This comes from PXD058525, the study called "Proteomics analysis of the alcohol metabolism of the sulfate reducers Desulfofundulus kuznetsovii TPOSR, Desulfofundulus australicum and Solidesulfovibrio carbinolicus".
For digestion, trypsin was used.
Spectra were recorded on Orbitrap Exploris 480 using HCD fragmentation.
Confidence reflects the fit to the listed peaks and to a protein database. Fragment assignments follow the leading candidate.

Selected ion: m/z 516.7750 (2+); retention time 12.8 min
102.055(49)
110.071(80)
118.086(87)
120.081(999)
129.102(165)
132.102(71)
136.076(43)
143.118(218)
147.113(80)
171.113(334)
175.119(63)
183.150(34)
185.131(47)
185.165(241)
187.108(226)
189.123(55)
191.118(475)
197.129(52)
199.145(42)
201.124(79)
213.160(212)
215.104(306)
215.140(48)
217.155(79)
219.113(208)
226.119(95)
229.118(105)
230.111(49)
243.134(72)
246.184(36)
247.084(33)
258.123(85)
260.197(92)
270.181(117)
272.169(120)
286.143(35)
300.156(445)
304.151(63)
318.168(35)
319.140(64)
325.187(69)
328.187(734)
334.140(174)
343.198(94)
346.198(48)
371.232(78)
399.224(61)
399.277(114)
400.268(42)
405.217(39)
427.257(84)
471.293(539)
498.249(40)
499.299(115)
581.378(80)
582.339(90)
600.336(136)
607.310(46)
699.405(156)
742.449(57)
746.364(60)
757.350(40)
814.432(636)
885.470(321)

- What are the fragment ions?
  y1 (147.11); y2 (246.18); y4 (471.29); y5 (600.34); y6 (699.41); y7 (814.43); y8 (885.47); b2 (219.11); b3 (334.14); y1-H2O (129.10); a2 (191.12); internal ADV (286.14); internal PQV (325.19); imm(E) (102.06); imm(F) (120.08)

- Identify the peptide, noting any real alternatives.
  {"FADVEPQVK": "99%"}

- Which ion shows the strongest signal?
  Assignment for m/z 120.081: imm(F), i.e. the immonium ion of phenylalanine.

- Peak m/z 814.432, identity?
  At m/z 814.432: y7, corresponding to the last 7 residues (DVEPQVK), charge 1+.

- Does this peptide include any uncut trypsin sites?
  None were missed.

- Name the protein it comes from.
  Formiminotetrahydrofolate cyclodeaminase (SAMN02745218_01902, A0A1M5AH20, Desulfofundulus australicus), residues 53 to 61; the same sequence is also encoded elsewhere (other genes: 1).